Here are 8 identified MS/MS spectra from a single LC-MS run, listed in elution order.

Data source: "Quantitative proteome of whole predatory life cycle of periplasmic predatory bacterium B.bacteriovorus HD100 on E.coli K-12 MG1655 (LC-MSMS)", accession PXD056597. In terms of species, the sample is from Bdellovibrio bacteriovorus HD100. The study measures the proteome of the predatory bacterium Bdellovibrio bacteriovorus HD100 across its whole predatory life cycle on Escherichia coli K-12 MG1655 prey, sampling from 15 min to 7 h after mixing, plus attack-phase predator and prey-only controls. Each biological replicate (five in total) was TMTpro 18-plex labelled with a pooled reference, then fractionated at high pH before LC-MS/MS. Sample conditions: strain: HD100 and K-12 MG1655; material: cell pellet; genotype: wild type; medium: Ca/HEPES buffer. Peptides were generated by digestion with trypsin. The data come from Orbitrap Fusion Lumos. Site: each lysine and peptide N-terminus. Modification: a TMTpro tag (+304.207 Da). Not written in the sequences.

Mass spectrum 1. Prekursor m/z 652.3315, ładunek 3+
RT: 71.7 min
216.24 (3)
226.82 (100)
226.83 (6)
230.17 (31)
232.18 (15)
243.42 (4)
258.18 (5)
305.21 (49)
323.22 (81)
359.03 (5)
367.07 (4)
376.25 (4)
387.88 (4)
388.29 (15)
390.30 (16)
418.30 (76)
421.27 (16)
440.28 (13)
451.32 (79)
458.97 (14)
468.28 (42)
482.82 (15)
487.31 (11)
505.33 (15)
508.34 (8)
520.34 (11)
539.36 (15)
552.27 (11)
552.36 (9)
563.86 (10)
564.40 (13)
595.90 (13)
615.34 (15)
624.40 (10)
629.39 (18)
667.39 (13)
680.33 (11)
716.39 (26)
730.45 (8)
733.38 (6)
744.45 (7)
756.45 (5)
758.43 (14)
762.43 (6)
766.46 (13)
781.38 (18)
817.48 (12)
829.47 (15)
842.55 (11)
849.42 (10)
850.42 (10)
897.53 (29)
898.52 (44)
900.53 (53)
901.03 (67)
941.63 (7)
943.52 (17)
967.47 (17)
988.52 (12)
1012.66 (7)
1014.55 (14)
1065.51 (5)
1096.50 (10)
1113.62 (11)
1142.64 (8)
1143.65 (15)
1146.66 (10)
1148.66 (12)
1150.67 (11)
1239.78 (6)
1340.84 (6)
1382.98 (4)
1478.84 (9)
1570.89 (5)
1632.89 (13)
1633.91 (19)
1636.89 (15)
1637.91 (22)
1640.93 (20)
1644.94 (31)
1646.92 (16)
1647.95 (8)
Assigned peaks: 552.27 -> y4, 680.33 -> y5 +Q, 781.38 -> y6 +T, 967.47 -> y7 +W, 1096.50 -> y8 +E, 418.30 -> b1 +L, 629.39 -> b3 +PN, 758.43 -> b4 +E, 988.52 -> b6 +TE, 390.30 -> a1, 305.21 -> tag ion
Candidate: LPNETEWTQVYDR (confidence 0.90)
Elemental formula: C81[13C]7H132N20[15N]2O28; Precursor error: -1.5 ppm; Explained intensity: 17%; Backbone bonds with an ion: 8 of 12; From protein: diguanylate cyclase (Bd0742, Q6MPU8); Species: Bdellovibrio bacteriovorus

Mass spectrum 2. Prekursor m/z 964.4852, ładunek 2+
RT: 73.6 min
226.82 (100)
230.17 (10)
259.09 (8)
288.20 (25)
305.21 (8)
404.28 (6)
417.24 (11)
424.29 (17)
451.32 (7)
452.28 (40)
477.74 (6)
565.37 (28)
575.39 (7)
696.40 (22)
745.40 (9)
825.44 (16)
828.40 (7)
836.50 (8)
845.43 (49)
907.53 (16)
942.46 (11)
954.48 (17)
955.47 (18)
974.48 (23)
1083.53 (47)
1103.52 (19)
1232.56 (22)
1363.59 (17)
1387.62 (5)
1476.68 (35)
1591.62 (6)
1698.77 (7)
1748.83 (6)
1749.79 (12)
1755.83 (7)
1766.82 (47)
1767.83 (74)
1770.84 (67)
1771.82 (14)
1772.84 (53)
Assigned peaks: 288.20 -> y2 +IR, 417.24 -> y3 +E, 845.43 -> y7, 974.48 -> y8 +E, 1103.52 -> y9 +E, 1232.56 -> y10 +E, 1363.59 -> y11 +M, 1476.68 -> y12 +L, 452.28 -> b1 +F, 565.37 -> b2 +L, 696.40 -> b3 +M, 825.44 -> b4 +E, 954.48 -> b5 +E, 1083.53 -> b6 +E, 828.40 -> y7-NH3, 424.29 -> a1, 955.47 -> precursor-H2O 2+, 259.09 -> internal-EE, 305.21 -> tag ion
Candidate: FLMEEEPTTEEIR (confidence 0.99)
Elemental formula: C78[13C]7H135N17[15N]2O29S; Precursor error: -0.6 ppm; Explained intensity: 47%; Backbone bonds with an ion: 8 of 12; From protein: Elongation factor G 2 (fusA2, Q6MP77); Species: Bdellovibrio bacteriovorus

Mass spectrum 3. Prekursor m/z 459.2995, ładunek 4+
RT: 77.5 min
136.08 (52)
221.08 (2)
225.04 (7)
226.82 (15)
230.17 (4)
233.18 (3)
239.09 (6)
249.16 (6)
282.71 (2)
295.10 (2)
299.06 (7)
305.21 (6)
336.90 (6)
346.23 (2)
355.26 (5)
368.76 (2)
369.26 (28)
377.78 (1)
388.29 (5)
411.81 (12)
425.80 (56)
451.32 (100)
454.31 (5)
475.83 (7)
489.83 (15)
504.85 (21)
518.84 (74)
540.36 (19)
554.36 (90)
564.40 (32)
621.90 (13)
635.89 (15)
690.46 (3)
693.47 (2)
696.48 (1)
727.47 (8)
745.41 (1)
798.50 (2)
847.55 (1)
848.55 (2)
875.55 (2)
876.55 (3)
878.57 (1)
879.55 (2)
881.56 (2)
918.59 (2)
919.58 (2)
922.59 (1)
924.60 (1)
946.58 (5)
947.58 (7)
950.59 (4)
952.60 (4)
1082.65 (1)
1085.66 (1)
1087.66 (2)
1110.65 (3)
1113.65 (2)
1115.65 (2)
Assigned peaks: 451.32 -> y1 +K, 564.40 -> y2 +I, 282.71 -> y2 2+, 727.47 -> y3 +Y, 798.50 -> y4 +A, 369.26 -> b1 2+ +K, 425.80 -> b2 2+ +L, 518.84 -> b3 2+ +W, 554.36 -> b4 2+ +A, 635.89 -> b5 2+ +Y, 136.08 -> imm(Y), 305.21 -> tag ion
Candidate: KLWAYIK (confidence 0.99)
Elemental formula: C71[13C]21H147N13[15N]6O18; Precursor error: -0.5 ppm; Explained intensity: 68%; Backbone bonds with an ion: 6 of 6; From protein: DM2 domain-containing protein (Bd1337, Q6MNC2); Species: Bdellovibrio bacteriovorus

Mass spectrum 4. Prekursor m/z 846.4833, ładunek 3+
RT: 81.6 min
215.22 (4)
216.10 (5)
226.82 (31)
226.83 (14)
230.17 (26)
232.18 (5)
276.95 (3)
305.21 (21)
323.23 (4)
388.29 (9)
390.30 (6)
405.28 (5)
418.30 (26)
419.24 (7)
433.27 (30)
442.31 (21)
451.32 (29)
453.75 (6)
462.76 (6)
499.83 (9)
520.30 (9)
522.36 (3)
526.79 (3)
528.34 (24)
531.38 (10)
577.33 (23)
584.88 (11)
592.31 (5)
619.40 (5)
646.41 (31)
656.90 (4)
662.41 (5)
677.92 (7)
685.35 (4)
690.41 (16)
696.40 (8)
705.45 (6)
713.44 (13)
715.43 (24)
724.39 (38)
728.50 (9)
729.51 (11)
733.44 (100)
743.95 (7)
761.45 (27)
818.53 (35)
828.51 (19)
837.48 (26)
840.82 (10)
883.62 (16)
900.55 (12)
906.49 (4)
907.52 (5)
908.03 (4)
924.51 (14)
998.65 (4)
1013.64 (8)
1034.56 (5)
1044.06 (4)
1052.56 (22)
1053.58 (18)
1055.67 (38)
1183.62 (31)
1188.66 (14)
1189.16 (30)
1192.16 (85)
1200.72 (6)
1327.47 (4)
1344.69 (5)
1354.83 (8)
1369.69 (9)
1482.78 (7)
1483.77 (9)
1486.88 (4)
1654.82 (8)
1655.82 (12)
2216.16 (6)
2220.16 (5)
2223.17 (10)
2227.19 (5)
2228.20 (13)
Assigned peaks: 451.32 -> y1 +K, 883.62 -> y2 +K, 442.31 -> y2 2+, 998.65 -> y3 +D, 499.83 -> y3 2+, 1055.67 -> y4 +G, 528.34 -> y4 2+, 584.88 -> y5 2+ +I, 1354.83 -> y6 +W, 677.92 -> y6 2+, 433.27 -> b1 +Q, 520.30 -> b2 +S, 577.33 -> b3 +G, 724.39 -> b4 +F, 837.48 -> b5 +L, 924.51 -> b6 +S, 1052.56 -> b7 +Q, 1369.69 -> b9 +MW, 1482.78 -> b10 +I, 1654.82 -> b12 +GD, 1044.06 -> b13 2+ +K, 906.49 -> b6-H2O, 1034.56 -> b7-H2O, 405.28 -> a1, 696.40 -> a4, 305.21 -> tag ion, 1655.82 -> b12 13C
Candidate: QSGFLSQMWIGDKK (confidence 0.99)
Elemental formula: C97[13C]21H188N22[15N]6O30S; Precursor error: -0.5 ppm; Explained intensity: 35%; Backbone bonds with an ion: 13 of 13; From protein: Beta-galactosidase (lacZ, P00722); Species: Escherichia coli

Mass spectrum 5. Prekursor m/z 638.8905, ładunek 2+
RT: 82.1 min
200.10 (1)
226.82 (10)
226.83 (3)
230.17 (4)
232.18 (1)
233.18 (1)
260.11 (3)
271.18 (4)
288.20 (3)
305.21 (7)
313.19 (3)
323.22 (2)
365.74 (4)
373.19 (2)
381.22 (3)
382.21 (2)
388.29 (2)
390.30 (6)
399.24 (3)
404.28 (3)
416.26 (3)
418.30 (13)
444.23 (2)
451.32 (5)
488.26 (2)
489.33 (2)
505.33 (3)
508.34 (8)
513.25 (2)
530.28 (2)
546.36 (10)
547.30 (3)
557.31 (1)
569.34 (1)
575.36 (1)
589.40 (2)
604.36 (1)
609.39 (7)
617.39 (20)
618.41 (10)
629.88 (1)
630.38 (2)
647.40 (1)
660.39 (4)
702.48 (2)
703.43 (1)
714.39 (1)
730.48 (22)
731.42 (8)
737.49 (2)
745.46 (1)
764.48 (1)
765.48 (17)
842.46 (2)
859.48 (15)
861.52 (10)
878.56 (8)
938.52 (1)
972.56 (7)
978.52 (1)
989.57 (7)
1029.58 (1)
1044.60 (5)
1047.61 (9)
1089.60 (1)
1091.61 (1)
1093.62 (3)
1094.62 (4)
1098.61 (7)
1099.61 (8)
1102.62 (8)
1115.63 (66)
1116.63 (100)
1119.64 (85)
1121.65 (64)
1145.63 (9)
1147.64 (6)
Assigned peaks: 288.20 -> y2 +LR, 416.26 -> y3 +Q, 547.30 -> y4 +M, 660.39 -> y5 +L, 731.42 -> y6 +A, 859.48 -> y7 +Q, 418.30 -> b1 +L, 546.36 -> b2 +Q, 617.39 -> b3 +A, 730.48 -> b4 +L, 861.52 -> b5 +M, 989.57 -> b6 +Q, 271.18 -> y2-NH3, 399.24 -> y3-NH3, 530.28 -> y4-NH3, 714.39 -> y6-NH3, 842.46 -> y7-NH3, 390.30 -> a1, 589.40 -> a3, 702.48 -> a4, 629.88 -> precursor-H2O 2+, 630.38 -> precursor-NH3 2+, 313.19 -> internal-QAL, 373.19 -> internal-LMQ, 444.23 -> internal-QALM, 305.21 -> tag ion
Candidate: LQALMQLR (confidence 0.99)
Elemental formula: C50[13C]7H102N14[15N]2O14S; Precursor error: +0.5 ppm; Explained intensity: 24%; Backbone bonds with an ion: 6 of 7; From protein: Phosphatidate phosphatase APP1 catalytic domain-containing protein (Bd1034, Q6MP33); Species: Bdellovibrio bacteriovorus

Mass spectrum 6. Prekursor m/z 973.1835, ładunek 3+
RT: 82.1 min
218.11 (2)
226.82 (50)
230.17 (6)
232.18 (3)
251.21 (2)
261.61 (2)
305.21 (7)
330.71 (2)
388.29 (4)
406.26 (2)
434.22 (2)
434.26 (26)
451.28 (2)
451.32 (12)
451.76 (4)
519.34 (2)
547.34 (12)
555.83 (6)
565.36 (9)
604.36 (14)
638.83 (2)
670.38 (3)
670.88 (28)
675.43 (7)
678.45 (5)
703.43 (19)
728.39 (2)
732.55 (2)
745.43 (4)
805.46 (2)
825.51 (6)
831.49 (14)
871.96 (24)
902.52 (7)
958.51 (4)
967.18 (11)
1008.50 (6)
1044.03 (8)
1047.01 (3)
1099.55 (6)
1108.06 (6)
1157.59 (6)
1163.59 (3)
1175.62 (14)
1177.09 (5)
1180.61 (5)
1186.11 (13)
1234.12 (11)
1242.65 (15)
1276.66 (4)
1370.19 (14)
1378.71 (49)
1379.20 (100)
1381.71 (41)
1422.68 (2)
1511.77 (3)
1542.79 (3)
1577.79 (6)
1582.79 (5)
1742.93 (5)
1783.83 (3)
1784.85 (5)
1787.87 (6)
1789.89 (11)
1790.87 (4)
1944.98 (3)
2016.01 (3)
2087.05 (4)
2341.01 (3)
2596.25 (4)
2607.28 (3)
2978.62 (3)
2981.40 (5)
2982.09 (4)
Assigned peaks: 451.32 -> y1 +K, 565.36 -> y2 +N, 678.45 -> y3 +L, 825.51 -> y4 +F, 555.83 -> y6 2+ +RE, 670.88 -> y8 2+ +TE, 728.39 -> y9 2+ +D, 1542.79 -> y10 +S, 1742.93 -> y12 +TV, 871.96 -> y12 2+, 1944.98 -> y14 +SD, 2016.01 -> y15 +A, 1008.50 -> y15 2+, 2087.05 -> y16 +A, 1044.03 -> y16 2+, 1108.06 -> y17 2+ +Q, 1157.59 -> y18 2+ +V, 1186.11 -> y19 2+ +G, 1242.65 -> y20 2+ +L, 434.26 -> b1 +E, 547.34 -> b2 +L, 604.36 -> b3 +G, 703.43 -> b4 +V, 831.49 -> b5 +Q, 902.52 -> b6 +A, 1175.62 -> b9 +ASD, 1276.66 -> b10 +T, 1577.79 -> b13 +VSD, 1047.01 -> b17 2+, 1177.09 -> b19 2+ +FL, 1234.12 -> b20 2+ +N, 1099.55 -> y17-NH3 2+, 1789.89 -> b15-H2O, 1790.87 -> b15-NH3, 406.26 -> a1, 519.34 -> a2, 675.43 -> a4, 967.18 -> precursor-H2O 3+, 305.21 -> tag ion
Candidate: ELGVQAASDTVSDTEREFLNK (confidence 0.99)
Elemental formula: C113[13C]14H207N29[15N]4O44; Precursor error: -1.3 ppm; Explained intensity: 50%; Backbone bonds with an ion: 17 of 20

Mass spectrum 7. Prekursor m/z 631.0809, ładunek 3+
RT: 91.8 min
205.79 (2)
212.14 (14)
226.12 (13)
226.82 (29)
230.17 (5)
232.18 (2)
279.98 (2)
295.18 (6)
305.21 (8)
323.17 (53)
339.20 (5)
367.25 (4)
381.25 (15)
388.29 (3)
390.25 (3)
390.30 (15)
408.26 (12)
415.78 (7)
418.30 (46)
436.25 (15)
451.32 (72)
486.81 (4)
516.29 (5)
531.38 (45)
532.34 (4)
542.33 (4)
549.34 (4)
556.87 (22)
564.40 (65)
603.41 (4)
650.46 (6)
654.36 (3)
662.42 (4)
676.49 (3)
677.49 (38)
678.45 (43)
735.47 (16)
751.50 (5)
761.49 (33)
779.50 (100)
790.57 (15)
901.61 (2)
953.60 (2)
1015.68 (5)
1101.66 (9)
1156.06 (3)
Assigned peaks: 451.32 -> y1 +K, 564.40 -> y2 +L, 677.49 -> y3 +L, 790.57 -> y4 +I, 1015.68 -> y6 +PQ, 556.87 -> y7 2+ +P, 418.30 -> b1 +I, 531.38 -> b2 +I, 678.45 -> b3 +F, 779.50 -> b4 +T, 1101.66 -> b7 +PPQ, 761.49 -> b4-H2O, 390.30 -> a1, 650.46 -> a3, 751.50 -> a4, 226.12 -> internal-PQ, 323.17 -> internal-PPQ, 339.20 -> internal-PQI, 436.25 -> internal-PPQI, 549.34 -> internal-PPQIL, 662.42 -> internal-PPQILL, 305.21 -> tag ion
Candidate: IIFTPPQILLK (confidence 0.99)
Elemental formula: C80[13C]14H157N15[15N]4O20; Precursor error: +0.3 ppm; Explained intensity: 80%; Backbone bonds with an ion: 9 of 10; From protein: UDP-N-acetyl-D-quinovosamine 4-epimerase (Bd1697, Q6MMD8); Species: Bdellovibrio bacteriovorus

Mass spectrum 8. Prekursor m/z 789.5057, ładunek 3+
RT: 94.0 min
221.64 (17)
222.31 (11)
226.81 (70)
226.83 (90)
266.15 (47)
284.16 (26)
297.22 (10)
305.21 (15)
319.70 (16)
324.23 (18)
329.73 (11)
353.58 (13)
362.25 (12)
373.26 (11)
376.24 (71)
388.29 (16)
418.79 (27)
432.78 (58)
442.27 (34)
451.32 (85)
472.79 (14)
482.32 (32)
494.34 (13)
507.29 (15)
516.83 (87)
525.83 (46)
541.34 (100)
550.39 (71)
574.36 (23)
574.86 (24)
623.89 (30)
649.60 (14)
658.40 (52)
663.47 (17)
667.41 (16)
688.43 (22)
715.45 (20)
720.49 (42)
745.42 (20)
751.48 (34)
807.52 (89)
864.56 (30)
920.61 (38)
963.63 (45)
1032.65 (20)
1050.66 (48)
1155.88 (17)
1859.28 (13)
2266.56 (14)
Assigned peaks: 451.32 -> y1 +K, 550.39 -> y2 +V, 663.47 -> y3 +L, 720.49 -> y4 +G, 807.52 -> y5 +S, 920.61 -> y6 +L, 442.27 -> b1 +H, 221.64 -> b1 2+, 541.34 -> b2 +V, 319.70 -> b3 2+ +P, 751.48 -> b4 +L, 376.24 -> b4 2+, 864.56 -> b5 +I, 432.78 -> b5 2+, 963.63 -> b6 +V, 482.32 -> b6 2+, 1050.66 -> b7 +S, 525.83 -> b7 2+, 574.36 -> b8 2+ +P, 623.89 -> b9 2+ +V, 667.41 -> b10 2+ +S, 1032.65 -> b7-H2O, 516.83 -> b7-H2O 2+, 658.40 -> b10-H2O 2+, 266.15 -> internal-VSP-H2O, 284.16 -> internal-VSP, 324.23 -> internal-PLI, 305.21 -> tag ion, 574.86 -> b8 2+ 13C
Candidate: HVPLIVSPVSILSGLVK (confidence 0.99)
Elemental formula: C99[13C]14H194N22[15N]4O27; Precursor error: -0.2 ppm; Explained intensity: 74%; Backbone bonds with an ion: 16 of 16; From protein: ABC-type organic solvent resistance transporter, permease protein (Bd3805, Q6MGW4); Species: Bdellovibrio bacteriovorus